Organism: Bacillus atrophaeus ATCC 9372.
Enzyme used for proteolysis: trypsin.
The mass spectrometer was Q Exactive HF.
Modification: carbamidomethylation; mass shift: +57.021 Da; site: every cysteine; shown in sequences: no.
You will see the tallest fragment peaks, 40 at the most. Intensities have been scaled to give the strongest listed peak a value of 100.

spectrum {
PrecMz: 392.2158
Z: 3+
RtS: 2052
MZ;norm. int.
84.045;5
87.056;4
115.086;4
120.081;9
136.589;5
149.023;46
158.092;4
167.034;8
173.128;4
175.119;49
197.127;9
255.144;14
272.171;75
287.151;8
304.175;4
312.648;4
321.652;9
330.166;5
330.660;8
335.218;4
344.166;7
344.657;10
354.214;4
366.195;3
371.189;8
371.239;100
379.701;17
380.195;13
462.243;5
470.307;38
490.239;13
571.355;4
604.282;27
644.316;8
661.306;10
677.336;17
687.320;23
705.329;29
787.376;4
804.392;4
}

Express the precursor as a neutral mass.
From (m/z − 1.00728) × 3 we get 1173.626 Da.

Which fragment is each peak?
y1 (175.119) | y2 (272.171) | y2^2+ (136.589) | y3 (371.239) | y4 (470.307) | y5 (571.355) | b2 (304.175) | b4 (490.239) | b5 (604.282) | b6 (705.329) | b7 (804.392) | y1-17 (158.092) | y2-17 (255.144) | y3-17 (354.214) | b2-17 (287.151) | b6-18 (687.320) | b6-17^2+ (344.657) | b7-17 (787.376) | a4 (462.243) | a6 (677.336) | int VP (197.127) | imm E-18 (84.045) | imm N (87.056) | imm F (120.081)

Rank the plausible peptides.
{"FRGENTVVPR": "high, 99%"}

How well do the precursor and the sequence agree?
Theoretical m/z 392.2158; mass error +0.1 ppm.

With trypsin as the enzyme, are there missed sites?
1 found, after R2.

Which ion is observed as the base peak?
Ion y3 is the peak at m/z 371.239: the last 3 residues (VPR), charge 1+.

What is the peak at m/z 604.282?
Peak at m/z 604.282, assigned b5: the first 5 residues (FRGEN), charge 1+.